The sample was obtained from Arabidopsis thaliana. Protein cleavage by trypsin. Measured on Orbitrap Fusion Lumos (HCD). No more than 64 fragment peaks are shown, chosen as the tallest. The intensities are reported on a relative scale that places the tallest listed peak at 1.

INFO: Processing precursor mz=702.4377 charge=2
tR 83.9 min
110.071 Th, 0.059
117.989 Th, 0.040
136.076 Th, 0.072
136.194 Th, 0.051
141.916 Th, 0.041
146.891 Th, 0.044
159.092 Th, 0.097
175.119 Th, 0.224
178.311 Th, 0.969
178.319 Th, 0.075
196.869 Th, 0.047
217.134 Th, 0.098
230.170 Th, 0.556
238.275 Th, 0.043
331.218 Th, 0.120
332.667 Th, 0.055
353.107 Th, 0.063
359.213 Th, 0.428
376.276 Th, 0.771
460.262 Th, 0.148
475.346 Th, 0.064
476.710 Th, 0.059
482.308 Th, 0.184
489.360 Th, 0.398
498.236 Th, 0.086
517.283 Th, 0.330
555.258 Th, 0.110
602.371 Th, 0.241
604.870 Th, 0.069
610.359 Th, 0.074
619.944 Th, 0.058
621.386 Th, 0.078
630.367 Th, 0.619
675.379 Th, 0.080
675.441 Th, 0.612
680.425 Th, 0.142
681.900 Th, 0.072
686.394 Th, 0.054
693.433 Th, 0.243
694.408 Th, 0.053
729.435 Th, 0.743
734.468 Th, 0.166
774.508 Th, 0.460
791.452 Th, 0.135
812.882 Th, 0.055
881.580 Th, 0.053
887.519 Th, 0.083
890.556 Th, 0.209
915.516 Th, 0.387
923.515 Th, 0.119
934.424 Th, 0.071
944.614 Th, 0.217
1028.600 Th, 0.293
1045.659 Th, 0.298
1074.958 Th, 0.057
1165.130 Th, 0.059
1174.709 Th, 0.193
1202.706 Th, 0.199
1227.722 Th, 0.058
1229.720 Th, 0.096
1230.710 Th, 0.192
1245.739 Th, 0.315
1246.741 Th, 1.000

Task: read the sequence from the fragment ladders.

The precursor's neutral mass is 1402.861 Da, given m/z 702.4377 and charge 2+.

y ladder, read from the C-terminal end, beginning with water plus a proton (19.018):
y1 376.276: +357.258 = K(+229.16)
y2 489.360: +113.084 = L/I
y3 675.441: +186.081 = W
y4 774.508: +99.067 = V
y6 944.614: +170.106 = a gap that may be A + V, or G + L/I (this step gives no order)
y7 1045.659: +101.045 = T
MH+ exceeds the last y ion by 358.21, corresponding to E with the terminal +229.16

b-ion series, N-terminus onward, starting at 1.007 (a proton):
b1 359.213: +358.206 = E with the terminal +229.16
b2 460.262: +101.049 = T
b3 517.283: +57.021 = G
b4 630.367: +113.084 = L/I
b5 729.435: +99.068 = V
b6 915.516: +186.081 = W
b7 1028.600: +113.084 = L/I
How far from the last b ion to MH+ minus water? 357.26 = K(+229.16)

Result: [TMT6plex]-ETGIVWLK[TMT6plex], 1402.859 Da (calculated). The mass differences alone cannot distinguish L from I.

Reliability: 0.99
Explained peaks:
m/z 159.09: imm W
m/z 230.17: tag ion
m/z 331.22: a1
m/z 359.21: b1
m/z 376.28: y1
m/z 460.26: b2
m/z 489.36: y2
m/z 517.28: b3
m/z 602.37: a4
m/z 630.37: b4
m/z 675.44: y3
m/z 693.43: precursor-H2O++
m/z 729.44: b5
m/z 774.51: y4
m/z 887.52: a6
m/z 915.52: b6
m/z 944.61: y6
m/z 1028.60: b7
m/z 1045.66: y7